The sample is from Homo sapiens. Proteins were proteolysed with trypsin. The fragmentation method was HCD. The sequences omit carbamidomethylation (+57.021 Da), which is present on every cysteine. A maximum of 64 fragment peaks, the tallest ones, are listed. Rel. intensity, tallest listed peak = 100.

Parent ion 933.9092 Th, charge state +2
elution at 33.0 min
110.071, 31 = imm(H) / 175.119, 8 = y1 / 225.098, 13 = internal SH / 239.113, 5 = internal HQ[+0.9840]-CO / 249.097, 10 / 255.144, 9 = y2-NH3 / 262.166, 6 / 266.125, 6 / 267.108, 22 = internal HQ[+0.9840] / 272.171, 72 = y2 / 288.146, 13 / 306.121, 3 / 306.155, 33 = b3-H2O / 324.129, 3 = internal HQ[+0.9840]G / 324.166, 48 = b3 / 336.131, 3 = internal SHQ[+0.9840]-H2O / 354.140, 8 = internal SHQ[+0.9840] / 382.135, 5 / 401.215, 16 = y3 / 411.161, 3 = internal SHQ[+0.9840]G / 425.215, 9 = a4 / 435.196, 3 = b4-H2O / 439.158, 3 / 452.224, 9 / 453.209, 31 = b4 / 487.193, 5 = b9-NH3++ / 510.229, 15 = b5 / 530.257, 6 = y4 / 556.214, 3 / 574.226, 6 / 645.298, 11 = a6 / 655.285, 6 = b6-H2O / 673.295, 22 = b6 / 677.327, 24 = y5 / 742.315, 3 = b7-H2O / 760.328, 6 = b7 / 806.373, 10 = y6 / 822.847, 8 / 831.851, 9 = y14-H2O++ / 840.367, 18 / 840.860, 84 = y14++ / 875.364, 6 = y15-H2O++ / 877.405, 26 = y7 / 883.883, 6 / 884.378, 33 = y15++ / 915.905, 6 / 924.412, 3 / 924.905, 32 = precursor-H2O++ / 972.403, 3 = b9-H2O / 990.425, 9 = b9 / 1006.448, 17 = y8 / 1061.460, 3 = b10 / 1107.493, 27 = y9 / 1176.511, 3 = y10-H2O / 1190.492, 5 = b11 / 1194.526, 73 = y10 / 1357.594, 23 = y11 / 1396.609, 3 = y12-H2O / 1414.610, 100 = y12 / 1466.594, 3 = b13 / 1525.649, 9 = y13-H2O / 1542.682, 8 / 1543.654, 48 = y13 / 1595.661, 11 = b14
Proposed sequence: VSHQ[+0.9840]GYSTEAEFEEPR
Match confidence: 99%
Lower-ranked matches: none found
Monoisotopic mass: 1865.8068 Da
Observed mass: 1865.804 Da
Stretches of unproven order: none